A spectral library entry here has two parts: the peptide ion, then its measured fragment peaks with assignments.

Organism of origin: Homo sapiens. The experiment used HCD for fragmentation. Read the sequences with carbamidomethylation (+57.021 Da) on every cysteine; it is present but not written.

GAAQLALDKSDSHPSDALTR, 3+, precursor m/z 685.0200
155.082/7
175.119/24 y1
200.103/30 b3
201.124/7
207.113/16
217.131/7
225.099/22 int SH
226.119/15
232.141/14
235.108/23
249.052/34
251.068/18
251.150/8
258.145/17
263.102/7
267.063/16
276.135/12
424.221/7 b5-NH3
460.288/31 y4
508.290/8
651.329/10
657.326/15 y12²⁺
662.334/21
668.321/21
714.838/16 y13²⁺
715.350/7
759.400/100 y7
762.355/24
771.386/20 y14²⁺
806.900/20 y15²⁺
807.402/23 y15²⁺ iso1
861.422/37
863.452/30 y16²⁺
876.453/19
974.510/20
983.496/16 y9
1067.511/7
1102.547/14
1109.429/14
1158.560/7
P(correct): 99%